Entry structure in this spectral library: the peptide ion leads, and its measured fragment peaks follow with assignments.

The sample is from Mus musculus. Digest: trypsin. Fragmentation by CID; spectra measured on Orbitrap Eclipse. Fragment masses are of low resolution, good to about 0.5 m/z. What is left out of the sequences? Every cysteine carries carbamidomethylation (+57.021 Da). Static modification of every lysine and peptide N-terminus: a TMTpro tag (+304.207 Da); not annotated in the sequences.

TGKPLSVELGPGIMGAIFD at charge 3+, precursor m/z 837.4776
281.11/3 y2,
373.20/2,
394.29/4 y3,
448.44/9 b3++,
522.29/3 y5,
539.98/2,
553.59/7 b5++,
597.24/9 b6++,
620.28/27,
646.70/28 b7++,
651.94/2,
653.36/10 y6,
654.39/4 y6 13C,
663.85/12,
664.36/5,
683.09/23,
697.33/2,
700.77/8,
706.70/85,
707.30/6,
707.84/3,
710.88/10 b8++,
711.53/19,
734.90/5,
738.06/2,
738.54/3,
744.42/100,
745.41/12,
766.88/2,
767.89/74 b9++,
769.43/3,
787.80/4,
793.44/49,
794.55/5,
795.91/26,
796.46/28 b10++,
797.10/7,
816.17/2,
816.76/3,
817.36/4,
822.51/2,
823.24/3,
916.05/4,
920.48/16 y9,
921.57/9 y9 13C,
923.17/3,
929.95/61 b13++,
930.75/4,
931.36/3,
977.59/27 y10,
978.60/11 y10 13C,
979.62/2,
994.61/2,
995.50/32 b14++,
996.98/2,
1023.99/9 b15++,
1029.26/2,
1050.32/3,
1059.51/91 b16++,
1090.54/7 y11,
1091.61/6,
1116.02/52 b17++,
1219.59/6 y12,
1220.65/4 y12 13C
Match confidence: near certain

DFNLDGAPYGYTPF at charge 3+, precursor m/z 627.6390
263.15/42 y2,
364.26/6 y3,
365.20/6,
397.87/16 b4++,
398.42/12,
414.20/8,
420.11/7,
422.84/10,
423.37/4,
451.25/7,
455.21/6,
455.78/4,
474.85/8,
475.39/5,
483.68/34,
484.25/40,
487.85/4,
505.33/7,
510.24/5,
510.76/20,
516.83/5,
519.52/100 b7++,
528.89/5,
554.04/5,
557.27/4,
561.15/14,
562.36/4,
564.33/8,
569.01/5,
575.42/6,
582.20/21,
583.24/12,
584.05/8,
591.51/5,
605.77/5,
609.90/4,
611.17/5,
615.93/9,
618.84/16,
677.95/5 b10++,
678.48/6,
681.54/21 b3,
682.49/6 b3 13C,
715.74/5,
738.95/5,
759.52/19 b11++,
760.01/10,
788.37/4,
794.51/8 b4,
800.74/15,
801.48/18,
810.31/93 b12++,
810.99/10,
826.40/5,
844.50/94 y7,
845.49/42 y7 13C,
846.19/5,
967.38/4,
972.64/7 y9,
973.54/9,
1020.72/6,
1037.59/41 b7,
1038.65/14 b7 13C,
1087.56/4 y10
Match confidence: near certain